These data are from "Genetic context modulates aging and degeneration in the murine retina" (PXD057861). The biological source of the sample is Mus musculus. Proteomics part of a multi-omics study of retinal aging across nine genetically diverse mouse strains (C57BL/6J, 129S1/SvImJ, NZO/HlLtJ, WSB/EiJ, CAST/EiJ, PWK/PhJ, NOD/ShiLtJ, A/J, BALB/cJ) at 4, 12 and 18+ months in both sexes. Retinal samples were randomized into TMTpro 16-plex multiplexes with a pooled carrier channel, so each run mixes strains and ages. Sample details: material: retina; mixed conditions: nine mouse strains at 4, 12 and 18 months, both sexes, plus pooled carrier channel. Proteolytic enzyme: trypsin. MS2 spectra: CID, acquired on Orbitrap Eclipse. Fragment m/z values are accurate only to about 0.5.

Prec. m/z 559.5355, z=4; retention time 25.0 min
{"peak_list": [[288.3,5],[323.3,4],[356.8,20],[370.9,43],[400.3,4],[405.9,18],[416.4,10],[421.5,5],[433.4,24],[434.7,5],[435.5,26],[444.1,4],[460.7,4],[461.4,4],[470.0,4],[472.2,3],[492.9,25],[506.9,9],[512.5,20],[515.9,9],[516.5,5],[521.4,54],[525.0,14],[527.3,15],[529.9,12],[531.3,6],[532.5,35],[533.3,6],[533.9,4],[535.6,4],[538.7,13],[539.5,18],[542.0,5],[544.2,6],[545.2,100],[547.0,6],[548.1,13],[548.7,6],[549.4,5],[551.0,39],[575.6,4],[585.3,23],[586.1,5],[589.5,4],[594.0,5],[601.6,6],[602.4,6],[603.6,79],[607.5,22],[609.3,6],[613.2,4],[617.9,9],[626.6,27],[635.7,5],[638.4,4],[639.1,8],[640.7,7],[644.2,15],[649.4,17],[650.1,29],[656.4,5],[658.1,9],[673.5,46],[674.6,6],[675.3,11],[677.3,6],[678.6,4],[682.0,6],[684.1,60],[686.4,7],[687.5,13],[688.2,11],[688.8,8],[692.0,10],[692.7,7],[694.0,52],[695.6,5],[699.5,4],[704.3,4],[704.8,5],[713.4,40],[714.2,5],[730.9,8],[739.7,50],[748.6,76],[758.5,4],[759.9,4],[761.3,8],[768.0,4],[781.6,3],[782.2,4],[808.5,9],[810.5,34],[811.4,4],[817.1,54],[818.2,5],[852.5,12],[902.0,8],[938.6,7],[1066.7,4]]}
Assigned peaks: 288.3 [y2]; 416.4 [y3]; 673.5 [y5]; 810.5 [y6]; 405.9 [y6(2+)]; 938.6 [y7]; 1066.7 [y8]; 533.9 [y8(2+)]; 626.6 [y10(2+)]; 684.1 [y11(2+)]; 748.6 [y12(2+)]; 817.1 [y13(2+)]; 433.4 [b1]; 532.5 [b2]; 603.6 [b3]; 370.9 [b4(2+)]; 435.5 [b5(2+)]; 492.9 [b6(2+)]; 521.4 [b7(2+)]; 649.4 [b9(2+)]; 713.4 [b10(2+)]; 607.5 [b13(3+)]; 525.0 [y8-H2O(2+)]; 575.6 [a3]; 545.2 [y4 or y13(3+)]; 852.5 [y14(2+) or b5-NH3]; 533.3 [b2 M+1]; 674.6 [y5 M+1]; 811.4 [y6 M+1]
Hits:
1. (+304.21)-QVAHEDGQQQHQEQLR | 99%
Elemental formula: C86[13C]7H148N30[15N]2O32 | Mass error: +0.7 ppm | Intensity explained: 56% | Bonds covered: 13 of 15 | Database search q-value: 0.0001 | Source protein: Golgi integral membrane protein 4 (Golim4, Q8BXA1) | Position in protein: 425-440 | Organism: Mus musculus | Observed mass: 2234.113 Da | Stretches of unproven order: Q12-E13, L15-R16